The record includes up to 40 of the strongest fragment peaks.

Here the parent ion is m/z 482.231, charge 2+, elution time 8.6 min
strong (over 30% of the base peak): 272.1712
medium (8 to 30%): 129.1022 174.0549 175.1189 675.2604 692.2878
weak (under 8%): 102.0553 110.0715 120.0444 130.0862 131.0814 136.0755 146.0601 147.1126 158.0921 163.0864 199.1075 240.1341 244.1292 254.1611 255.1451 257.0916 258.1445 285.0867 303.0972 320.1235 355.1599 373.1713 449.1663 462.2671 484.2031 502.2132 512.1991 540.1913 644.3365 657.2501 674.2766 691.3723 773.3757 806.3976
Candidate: W(+3.99)EEKDPR (very likely, 90%)
Modified residues: oxidation to kynurenine on W1
Molecular formula: C41H62N12O15
Calculated monoisotopic mass: 962.4458 Da
Backbone bonds with an ion: 5 of 6
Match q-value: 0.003
Organism: Homo sapiens
Neutral mass: 962.447 Da
Order not fixed by the main ion series: K4-D5
Assigned peaks: immonium E = 102.0553, y_1-NH3 = 158.0921, a_1 = 163.0864, y_1 = 175.1189, internal EK-H2O = 240.1341, internal KD = 244.1292, y_2-H2O = 254.1611, y_2-NH3 = 255.1451, internal EK = 258.1445, y_2 = 272.1712, b_2 = 320.1235, internal EKD-H2O = 355.1599, internal EKD = 373.1713, b_3 = 449.1663, internal EEKD = 502.2132, y_5 = 644.3365, b_5-H2O = 674.2766, b_5-NH3 = 675.2604, b_5 = 692.2878, y_6 = 773.3757

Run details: The material is from Homo sapiens. Experimental condition: material: right atrium biopsy; clinical group: mitral valve regurgitation; fraction: 6. Proteins were digested with trypsin. For these measurements the instrument was Q Exactive and fragmentation was done by HCD.